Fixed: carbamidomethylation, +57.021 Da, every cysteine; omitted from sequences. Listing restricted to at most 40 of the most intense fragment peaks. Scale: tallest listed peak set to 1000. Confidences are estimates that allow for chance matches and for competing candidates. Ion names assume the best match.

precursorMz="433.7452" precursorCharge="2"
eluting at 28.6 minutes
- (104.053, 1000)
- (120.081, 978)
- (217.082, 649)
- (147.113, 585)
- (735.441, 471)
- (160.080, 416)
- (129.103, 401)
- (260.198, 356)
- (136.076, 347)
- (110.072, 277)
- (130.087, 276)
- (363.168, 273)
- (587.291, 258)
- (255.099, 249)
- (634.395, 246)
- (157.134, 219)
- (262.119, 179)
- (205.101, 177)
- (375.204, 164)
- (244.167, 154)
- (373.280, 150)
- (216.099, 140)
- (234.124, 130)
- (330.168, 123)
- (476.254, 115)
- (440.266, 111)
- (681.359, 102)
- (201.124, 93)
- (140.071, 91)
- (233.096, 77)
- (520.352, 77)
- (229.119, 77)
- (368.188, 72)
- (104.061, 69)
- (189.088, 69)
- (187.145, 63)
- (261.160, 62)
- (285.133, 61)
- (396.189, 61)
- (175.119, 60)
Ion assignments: immonium M (104.053), immonium F (120.081), y1 (147.113), y6 (735.441), y1-H2O (129.103), y2 (260.198), y1-NH3 (130.087), int. TNF (363.168), y5 (634.395), int. NF (262.119), a2 (205.101), int. NFI (375.204), y3 (373.280), int. TN (216.099), int. NF-CO (234.124), int. TNFI (476.254), b2 (233.096), y4 (520.352), int. FI (261.160)
Peptide: MTNFILK
Assignment confidence: 99%
Modifications: none; Molecular formula: C40H67N9O10S; Theoretical neutral mass: 865.4732 Da; Matched intensity: 62%; Cleavages seen: 6 of 6; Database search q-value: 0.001

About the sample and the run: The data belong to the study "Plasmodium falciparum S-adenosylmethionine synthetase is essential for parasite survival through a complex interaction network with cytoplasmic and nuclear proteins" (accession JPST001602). The sample: organism: Plasmodium falciparum; strain: NF54; extract: streptavidin pull-down of biotinylated proteins; method: nanoLC-MS/MS Orbitrap Exploris 480 DDA positive mode. The digestion used trypsin. Note that fragmentation was by HCD.